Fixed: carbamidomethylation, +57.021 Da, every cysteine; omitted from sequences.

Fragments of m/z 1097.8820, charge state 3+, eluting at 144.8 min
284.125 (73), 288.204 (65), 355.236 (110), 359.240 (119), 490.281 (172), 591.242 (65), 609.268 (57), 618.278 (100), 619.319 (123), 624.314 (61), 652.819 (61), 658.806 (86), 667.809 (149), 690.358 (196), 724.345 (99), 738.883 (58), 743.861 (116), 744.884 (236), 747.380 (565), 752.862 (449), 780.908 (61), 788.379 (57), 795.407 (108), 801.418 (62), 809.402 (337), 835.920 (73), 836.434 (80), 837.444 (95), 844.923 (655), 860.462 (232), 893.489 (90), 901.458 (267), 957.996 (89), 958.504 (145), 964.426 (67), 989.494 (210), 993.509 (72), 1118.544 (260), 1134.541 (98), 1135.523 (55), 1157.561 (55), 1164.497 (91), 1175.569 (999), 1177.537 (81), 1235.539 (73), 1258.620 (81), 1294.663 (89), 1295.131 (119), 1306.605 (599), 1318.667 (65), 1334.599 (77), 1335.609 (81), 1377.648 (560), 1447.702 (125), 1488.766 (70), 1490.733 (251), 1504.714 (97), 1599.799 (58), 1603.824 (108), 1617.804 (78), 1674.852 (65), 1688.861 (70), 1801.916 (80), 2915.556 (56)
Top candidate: EAPADMGAHQGVAVLGIALIAMGEEIGAEMALR
Posterior probability: 0.98
Alternative assignments: none close
PTMs: none
Molecular formula: C141H235N39O45S3
Calculated monoisotopic mass: 3290.6461 Da
Mass error: -6.7 ppm
Share of listed intensity explained: 83%
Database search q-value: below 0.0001
Neutral mass: 3290.624 Da
Order not shown by the fragments: E1-V12, L32-R33
Marked peaks:
284.125 internal PAD
288.204 y2
355.236 internal LGIA
359.240 y3
490.281 y4
609.268 b13-18^2
618.278 b13^2
619.319 y5
658.806 b14-18^2
667.809 b14^2
690.358 y6
724.345 b15^2
743.861 b16-18^2
747.380 y7
752.862 b16^2
809.402 b17^2
835.920 b18-18^2
844.923 b18^2
860.462 y8
901.458 b19^2
957.996 b20^2
958.504 b20^2 13C
989.494 y9
993.509 b21^2
1118.544 y10
1157.561 y11-18
1164.497 b12
1175.569 y11
1235.539 b13
1306.605 y12
1334.599 b14
1335.609 b14 13C
1377.648 y13
1447.702 b15
1488.766 y30-18^2
1490.733 y14
1504.714 b16
1599.799 b17-18
1603.824 y15
1617.804 b17
1674.852 y16
1688.861 b18
1801.916 b19

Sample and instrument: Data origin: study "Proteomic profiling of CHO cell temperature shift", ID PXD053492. The sample material stems from Cricetulus griseus. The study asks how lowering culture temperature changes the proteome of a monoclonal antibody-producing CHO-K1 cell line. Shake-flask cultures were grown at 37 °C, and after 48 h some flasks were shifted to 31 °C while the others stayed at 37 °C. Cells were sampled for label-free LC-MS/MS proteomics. Recorded for this sample: strain: CHO-K1 (monoclonal antibody producing); material: cells; medium: SFM-II; treatment: 37 °C (no shift). Proteolysis: trypsin. The measurements used Orbitrap Eclipse as the mass spectrometer and HCD for fragmentation.